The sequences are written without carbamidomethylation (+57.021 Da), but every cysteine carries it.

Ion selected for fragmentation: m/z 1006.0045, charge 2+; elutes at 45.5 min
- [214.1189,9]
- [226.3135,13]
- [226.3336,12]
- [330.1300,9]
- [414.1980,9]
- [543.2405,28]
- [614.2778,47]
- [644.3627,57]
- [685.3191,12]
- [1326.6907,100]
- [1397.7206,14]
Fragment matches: y6 = 644.3627; y14 = 1326.6907; y15 = 1397.7206; b3 = 214.1189; b6 = 543.2405; b7 = 614.2778; b8 = 685.3191; internal AEE = 330.1300
Peptide: AAAEEAAAPAAAATAEPAVETK
How sure: tentative, 60%

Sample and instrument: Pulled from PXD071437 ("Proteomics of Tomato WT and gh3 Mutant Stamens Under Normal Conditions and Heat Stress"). Species sampled: Solanum lycopersicum. Conditions of this sample: strain: Micro-Tom; material: stamens from 10 mm floral buds. Digestion enzyme: trypsin. The mass spectrometer was Q Exactive.